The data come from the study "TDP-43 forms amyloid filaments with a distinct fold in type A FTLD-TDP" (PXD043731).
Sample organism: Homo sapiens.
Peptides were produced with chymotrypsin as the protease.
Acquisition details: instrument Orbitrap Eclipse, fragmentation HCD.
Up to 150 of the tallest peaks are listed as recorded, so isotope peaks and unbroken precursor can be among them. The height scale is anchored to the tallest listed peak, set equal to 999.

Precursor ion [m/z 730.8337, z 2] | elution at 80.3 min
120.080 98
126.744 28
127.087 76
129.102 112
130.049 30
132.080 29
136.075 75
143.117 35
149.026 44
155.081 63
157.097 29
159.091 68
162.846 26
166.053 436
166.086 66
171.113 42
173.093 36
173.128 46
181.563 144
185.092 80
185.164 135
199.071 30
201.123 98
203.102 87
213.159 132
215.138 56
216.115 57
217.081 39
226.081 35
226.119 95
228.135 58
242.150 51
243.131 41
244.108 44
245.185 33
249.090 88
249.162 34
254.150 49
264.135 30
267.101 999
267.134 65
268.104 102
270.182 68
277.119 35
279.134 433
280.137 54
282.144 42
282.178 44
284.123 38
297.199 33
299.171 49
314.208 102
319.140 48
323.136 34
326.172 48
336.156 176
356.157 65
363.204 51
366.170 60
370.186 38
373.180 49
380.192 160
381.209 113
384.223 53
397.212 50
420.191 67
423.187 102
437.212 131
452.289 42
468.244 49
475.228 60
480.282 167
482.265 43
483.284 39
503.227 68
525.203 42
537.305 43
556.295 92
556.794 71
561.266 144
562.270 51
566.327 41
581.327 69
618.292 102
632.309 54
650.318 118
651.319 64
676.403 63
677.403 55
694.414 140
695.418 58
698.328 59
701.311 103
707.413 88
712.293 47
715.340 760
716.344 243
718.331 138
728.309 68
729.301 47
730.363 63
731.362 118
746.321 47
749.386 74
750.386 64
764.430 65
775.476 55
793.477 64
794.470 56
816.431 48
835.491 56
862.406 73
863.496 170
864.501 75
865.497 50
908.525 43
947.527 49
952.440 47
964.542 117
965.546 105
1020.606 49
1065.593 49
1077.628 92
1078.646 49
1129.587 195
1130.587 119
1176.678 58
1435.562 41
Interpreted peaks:
279.134 y_2 +PY
336.156 y_3 +G
561.266 y_5 +PQ
618.292 y_6 +G
715.340 y_7 +P
862.406 y_8 +F
244.108 b_2 +GW
746.321 b_7
525.203 b_5-NH3
728.309 b_7-H2O
216.115 a_2
718.331 a_7
319.140 internal NGF
356.157 internal PSNG
380.192 internal PGPQ
437.212 internal PGPQG
503.227 internal PSNGF
120.080 imm F
136.075 imm Y
159.091 imm W
280.137 y_2 M+1
562.270 y_5 M+1
716.344 y_7 M+1
Suggested sequence: GWPSNGFPGPQGPY
ID confidence: confident, 99%
Modifications: none | Formula: C69H89N17O19 | Theoretical neutral mass: 1459.6521 Da | Explained intensity: 28% | Bonds covered: 7 of 13 | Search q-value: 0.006 | Source protein: Glutamine synthetase (GLUL, P15104)